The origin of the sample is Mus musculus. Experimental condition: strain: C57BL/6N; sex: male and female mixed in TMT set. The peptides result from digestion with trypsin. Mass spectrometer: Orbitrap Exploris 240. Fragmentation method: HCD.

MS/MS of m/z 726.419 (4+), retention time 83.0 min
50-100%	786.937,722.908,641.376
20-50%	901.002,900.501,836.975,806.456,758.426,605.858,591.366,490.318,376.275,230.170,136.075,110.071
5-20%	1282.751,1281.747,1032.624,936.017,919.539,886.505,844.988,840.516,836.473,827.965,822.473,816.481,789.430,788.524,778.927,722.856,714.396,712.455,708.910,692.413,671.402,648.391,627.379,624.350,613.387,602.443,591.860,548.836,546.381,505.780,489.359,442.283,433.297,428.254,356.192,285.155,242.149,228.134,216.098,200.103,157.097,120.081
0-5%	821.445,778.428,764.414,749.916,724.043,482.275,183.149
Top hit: (tmt)-GRLDVLVNNAYAGVQAILNTTNK(tmt) (confidence 99%)
Modified residues: a TMT 6/10/11-plex tag on the N-terminus and a TMT 6/10/11-plex tag on K23 | Formula: C122[13C]8H218N34[15N]2O38 | Theoretical neutral mass: 2901.6442 Da | Order not fixed by the main ion series: G1-D4, V5-L6, V7-N8
Identified fragments: b13 2+ at 786.937; b10 2+ at 641.376; b11 2+ at 722.908; b9 2+ at 605.858; Imm-Y at 136.075; y5 at 806.456; y1 at 376.275; y3 at 591.366; y2 at 490.318; b15 2+ iso1 at 901.002; b12 2+ at 758.426; b14 2+ iso1 at 836.975; intact tag at 230.170; b15 2+ at 900.501; y4 at 692.413; y6 at 919.539; b14 2+ at 836.473; b16 2+ at 936.017; y5-NH3 at 789.430; b8 2+ at 548.836; internal VQ at 228.134; b10 iso1 at 1282.751; b11-NH3 2+ at 714.396; b4 at 671.402; internal QA at 200.103; internal NT at 216.098; b6 2+ at 442.283; internal GVQ at 285.155; internal AGVQ at 356.192; b10 at 1281.747; internal GV at 157.097; b14-NH3 2+ at 827.965; y7 at 1032.624; b13-NH3 2+ at 778.428; b12-NH3 2+ at 749.916